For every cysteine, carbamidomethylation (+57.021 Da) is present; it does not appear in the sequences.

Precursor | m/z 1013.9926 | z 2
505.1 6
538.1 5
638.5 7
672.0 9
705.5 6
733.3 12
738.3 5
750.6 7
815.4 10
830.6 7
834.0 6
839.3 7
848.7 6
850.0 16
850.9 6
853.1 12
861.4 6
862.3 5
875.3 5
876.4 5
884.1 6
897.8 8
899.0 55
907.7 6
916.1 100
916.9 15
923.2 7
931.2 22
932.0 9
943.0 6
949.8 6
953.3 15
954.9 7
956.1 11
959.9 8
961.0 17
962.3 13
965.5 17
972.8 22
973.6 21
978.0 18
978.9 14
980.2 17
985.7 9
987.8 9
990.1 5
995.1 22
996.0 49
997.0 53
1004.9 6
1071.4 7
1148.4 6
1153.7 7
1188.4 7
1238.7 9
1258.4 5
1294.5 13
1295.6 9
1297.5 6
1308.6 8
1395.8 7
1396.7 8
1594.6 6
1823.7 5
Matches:
1) SALCEATGANVSEVSYAIGK, weak, 45%
Peak annotations: 953.3 -> y9, 1294.5 -> y13, 733.3 -> b7, 1295.6 -> y13 isotope, 1395.8 -> y14, 861.4 -> b9, 1004.9 -> precursor-H2O++, 1148.4 -> y11-H2O, 1823.7 -> b18

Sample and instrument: Proteins were subjected to digestion with trypsin. The data were collected using CID fragmentation. MS2 resolution: low (0.5 m/z tolerance).